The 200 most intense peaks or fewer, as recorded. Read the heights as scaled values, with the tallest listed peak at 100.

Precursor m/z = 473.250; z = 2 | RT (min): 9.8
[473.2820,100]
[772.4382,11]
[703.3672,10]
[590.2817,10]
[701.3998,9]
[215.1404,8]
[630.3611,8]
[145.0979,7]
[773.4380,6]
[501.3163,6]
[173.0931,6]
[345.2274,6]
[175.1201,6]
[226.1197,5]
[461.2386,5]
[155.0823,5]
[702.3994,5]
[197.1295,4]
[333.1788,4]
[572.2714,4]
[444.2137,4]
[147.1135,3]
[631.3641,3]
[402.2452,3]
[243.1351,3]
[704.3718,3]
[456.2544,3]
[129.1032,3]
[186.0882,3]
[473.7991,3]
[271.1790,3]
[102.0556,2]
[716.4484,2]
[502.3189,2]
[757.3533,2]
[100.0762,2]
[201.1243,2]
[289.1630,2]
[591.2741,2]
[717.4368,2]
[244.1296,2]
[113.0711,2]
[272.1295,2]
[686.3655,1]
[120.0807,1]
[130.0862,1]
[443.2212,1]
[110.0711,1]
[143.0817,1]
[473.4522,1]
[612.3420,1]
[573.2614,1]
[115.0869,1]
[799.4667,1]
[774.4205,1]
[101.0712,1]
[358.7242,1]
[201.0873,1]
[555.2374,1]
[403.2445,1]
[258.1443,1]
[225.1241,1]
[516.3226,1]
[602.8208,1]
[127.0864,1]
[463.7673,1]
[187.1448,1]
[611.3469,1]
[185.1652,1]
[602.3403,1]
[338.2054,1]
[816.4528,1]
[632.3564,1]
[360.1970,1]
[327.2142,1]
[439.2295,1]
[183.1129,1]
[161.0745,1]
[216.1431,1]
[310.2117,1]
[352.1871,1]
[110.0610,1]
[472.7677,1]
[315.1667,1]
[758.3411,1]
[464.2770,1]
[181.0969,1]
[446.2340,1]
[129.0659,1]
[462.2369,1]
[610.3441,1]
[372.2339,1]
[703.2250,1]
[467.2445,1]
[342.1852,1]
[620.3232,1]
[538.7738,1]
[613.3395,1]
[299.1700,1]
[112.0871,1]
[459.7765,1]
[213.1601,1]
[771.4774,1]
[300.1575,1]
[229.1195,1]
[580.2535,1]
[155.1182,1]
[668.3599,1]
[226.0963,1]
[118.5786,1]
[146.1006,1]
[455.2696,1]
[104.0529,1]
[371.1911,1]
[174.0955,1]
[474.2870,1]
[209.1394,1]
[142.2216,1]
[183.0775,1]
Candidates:
* ELLEQGEK (99%)
Formula: C40H68N10O16
Backbone bonds with an ion: 6 of 7
From protein: UDP-glucose 4-epimerase (DEACI_2065, A0A8S0W821)
Residues whose order the peaks leave open: G6-E7
Annotation: [(101.0712, "Q immonium"), (102.0556, "a1"), (129.1032, "y1-H2O"), (130.0862, "y1-NH3"), (147.1135, "y1"), (215.1404, "a2"), (216.1431, "a2 13C"), (225.1241, "b2-H2O"), (243.1351, "b2"), (258.1443, "y2-H2O"), (315.1667, "y3-H2O"), (333.1788, "y3"), (352.1871, "y6++"), (444.2137, "y4-NH3"), (461.2386, "y4"), (572.2714, "y5-H2O"), (573.2614, "y5-NH3"), (590.2817, "y5"), (703.3672, "y6"), (704.3718, "y6 13C"), (816.4528, "y7")]
Likely co-fragmented peptide: ATAAEVINR (2+, m/z 472.76): b2 173.0931, y1 175.1201, b3 244.1296, y2 289.1630, y3 402.2452, y4 501.3163, y5 630.3611, y6 701.3998, y7 772.4382

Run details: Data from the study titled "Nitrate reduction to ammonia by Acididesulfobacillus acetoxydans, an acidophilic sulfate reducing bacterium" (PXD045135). Biological source: Acididesulfobacillus acetoxydans. Peptides were generated by digestion with trypsin. The mass spectrometer used was Orbitrap Exploris 480, with HCD as the fragmentation method.